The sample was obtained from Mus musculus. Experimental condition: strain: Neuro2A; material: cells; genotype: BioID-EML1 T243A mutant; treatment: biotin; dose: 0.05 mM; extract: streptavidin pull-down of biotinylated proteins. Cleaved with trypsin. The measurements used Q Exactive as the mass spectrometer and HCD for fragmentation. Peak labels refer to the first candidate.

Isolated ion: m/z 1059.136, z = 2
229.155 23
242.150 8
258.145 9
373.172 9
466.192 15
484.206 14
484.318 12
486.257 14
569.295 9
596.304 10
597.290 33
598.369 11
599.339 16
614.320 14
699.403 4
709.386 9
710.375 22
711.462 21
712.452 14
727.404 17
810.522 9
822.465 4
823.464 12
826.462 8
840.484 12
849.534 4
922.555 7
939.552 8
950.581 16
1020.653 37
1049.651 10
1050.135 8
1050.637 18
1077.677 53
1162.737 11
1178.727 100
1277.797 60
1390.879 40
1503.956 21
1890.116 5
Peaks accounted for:
ion	m/z
y(11)	1178.73
y(12)	1277.80
y(10)	1077.68
y(13)	1390.88
y(9)	1020.65
b(6)-NH3	597.29
y(2)	229.16
b(7)-NH3	710.38
y(14)	1503.96
precursor-NH3^2+	1050.64
b(7)	727.40
b(5)-NH3	484.21
b(6)	614.32
b(8)-NH3	823.46
b(8)	840.48
y(5)	598.37
b(6)-H2O	596.30
b(7)-H2O	709.39
y(7)	810.52
internal SGL	258.15
internal LDSG	373.17
b(2)	242.15
precursor-H2O^2+	1050.14
b(9)	939.55
a(7)	699.40
b(8)-H2O	822.47
Possible sequences:
1) QLDSGLLLVTGPLVINRVPL - 0.99
PTMs: none; Formula: C97H169N25O27; Calculated monoisotopic mass: 2116.2620 Da; Cleavages seen: 10 of 19; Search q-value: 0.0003; Protein: Large ribosomal subunit protein eL6 (Rpl6, P47911); Position in protein: 175-194; Taxon: Mus musculus; Observed mass: 2116.257 Da; Termini: one end was not made by the enzyme; Residues the ladder does not order: Q1-L2, D3-L6, P12-L13, V14-I15, N16-V18, P19-L20